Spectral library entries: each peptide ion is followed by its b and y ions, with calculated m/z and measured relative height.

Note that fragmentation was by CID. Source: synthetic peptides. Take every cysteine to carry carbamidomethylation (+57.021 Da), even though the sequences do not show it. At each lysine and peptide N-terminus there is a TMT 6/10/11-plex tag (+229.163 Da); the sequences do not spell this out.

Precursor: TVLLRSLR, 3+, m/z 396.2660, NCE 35
175.12 35 y1
266.17 4 y4^2
288.20 10 y2
322.71 8 y5^2
331.22 14 b1
375.24 65 y3
379.26 8 y6^2
406.78 33 b5^2
428.79 20 y7^2
430.29 100 b2
450.30 49 b6^2
506.84 55 b7^2
531.34 6 y4
543.37 94 b3
656.45 12 b4

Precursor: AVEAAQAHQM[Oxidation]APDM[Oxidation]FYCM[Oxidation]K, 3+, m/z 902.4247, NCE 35
301.21 6 b1
376.28 7 y1
400.28 7 b2
497.24 2 y5^2
504.28 18 b8^2
523.31 2 y2
529.32 10 b3
568.31 70 b9^2
570.76 2 y6^2
600.36 8 b4
641.82 78 b10^2
671.39 6 b5
676.80 12 y8^2
677.34 100 b11^2
683.34 10 y3
712.32 6 y9^2
725.87 2 b12^2
783.38 45 b13^2
785.83 4 y10^2
799.45 16 b6
846.41 9 y4
849.86 18 y11^2
856.90 6 b14^2
870.49 58 b7
918.39 6 y12^2
930.43 9 b15^2
953.91 3 y13^2
993.47 15 y5
1007.55 18 b8
1011.97 12 b16^2
1017.94 2 y14^2
1053.46 2 y15^2
1088.98 5 y16^2
1091.98 3 b17^2
1135.61 4 b9
1140.51 16 y6
1153.50 4 y17^2
1165.50 2 b18^2
1203.03 4 y18^2
1282.64 3 b10
1352.59 33 y8
1353.68 32 b11
1423.63 11 y9
1570.66 6 y10
1698.72 1 y11

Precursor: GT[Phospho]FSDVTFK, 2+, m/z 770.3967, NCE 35
287.19 5 b1
376.28 14 y1
468.21 16 b2
523.34 11 y2
615.27 4 b3
624.39 16 y3
702.31 6 b4
723.46 61 y4
817.33 30 b5
838.49 13 y5
916.40 14 b6
925.52 18 y6
1072.59 100 y7
1164.52 1 b8

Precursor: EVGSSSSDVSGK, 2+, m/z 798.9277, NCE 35
359.21 39 b1
376.28 20 y1
433.30 21 y2
458.28 25 b2
498.26 2 y8^2
515.30 13 b3
520.33 34 y3
570.29 7 y10^2
602.33 23 b4
619.40 100 y4
689.37 23 b5
734.42 14 y5
776.40 36 b6
821.46 10 y6
863.43 7 b7
908.49 23 y7
978.46 98 b8
995.52 30 y8
1077.53 16 b9
1082.55 17 y9
1139.57 48 y10
1164.56 15 b10
1221.58 22 b11
1238.64 33 y11

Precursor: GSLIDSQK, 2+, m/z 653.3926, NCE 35
287.19 4 b1
374.22 7 b2
376.28 14 y1
466.78 6 y6^2
487.31 15 b3
504.33 4 y2
591.37 100 y3
600.39 17 b4
706.39 19 y4
715.42 94 b5
802.45 6 b6
819.48 12 y5
930.51 7 b7
932.56 6 y6
1019.59 5 y7

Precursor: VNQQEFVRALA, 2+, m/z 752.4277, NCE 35
274.18 1 y3
329.24 13 b1
403.23 2 y7^2
430.28 6 y4
443.28 8 b2
467.26 1 y8^2
529.35 5 y5
531.29 1 y9^2
571.34 11 b3
588.31 8 y10^2
615.84 61 b8^2
651.36 39 b9^2
676.41 24 y6
699.40 31 b4
707.90 100 b10^2
805.46 6 y7
828.44 42 b5
933.52 7 y8
975.51 21 b6
1061.57 6 y9
1074.58 12 b7
1175.62 27 y10
1230.68 1 b8